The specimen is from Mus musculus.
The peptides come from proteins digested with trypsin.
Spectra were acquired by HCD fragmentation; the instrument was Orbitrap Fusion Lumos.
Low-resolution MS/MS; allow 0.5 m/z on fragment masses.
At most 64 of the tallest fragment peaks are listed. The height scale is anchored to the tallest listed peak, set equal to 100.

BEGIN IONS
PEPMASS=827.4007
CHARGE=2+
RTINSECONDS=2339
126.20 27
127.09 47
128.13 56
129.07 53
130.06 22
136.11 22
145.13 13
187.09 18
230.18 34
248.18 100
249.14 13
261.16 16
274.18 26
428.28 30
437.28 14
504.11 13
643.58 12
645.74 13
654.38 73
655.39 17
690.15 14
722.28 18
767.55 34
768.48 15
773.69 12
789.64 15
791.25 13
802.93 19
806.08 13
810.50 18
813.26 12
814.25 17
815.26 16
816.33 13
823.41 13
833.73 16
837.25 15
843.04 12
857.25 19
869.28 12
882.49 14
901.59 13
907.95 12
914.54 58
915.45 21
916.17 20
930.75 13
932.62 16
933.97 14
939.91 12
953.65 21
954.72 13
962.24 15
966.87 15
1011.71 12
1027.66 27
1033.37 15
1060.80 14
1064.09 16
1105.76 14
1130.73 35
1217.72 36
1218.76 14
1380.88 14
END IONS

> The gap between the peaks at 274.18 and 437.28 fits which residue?
The difference is 163.10, which corresponds to tyrosine (Y), residue mass 163.06.

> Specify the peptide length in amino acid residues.
Peptide length = 15 residues.

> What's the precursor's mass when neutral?
1652.787 Da, from (m/z − 1.00728) × 2.

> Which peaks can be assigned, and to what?
mz,ion
127.09,b2-H2O
136.11,imm Y
145.13,b2
274.18,b3
428.28,y4
437.28,b4
654.38,y6
655.39,y6+i
722.28,b7-H2O
767.55,y7
768.48,y7+i
914.54,y8
915.45,y8+i
1027.66,y9
1130.73,y10
1217.72,y11
1218.76,y11+i
1380.88,y12

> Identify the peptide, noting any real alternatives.
SGEYSCIFLPEPVGR
Estimated probability: 0.99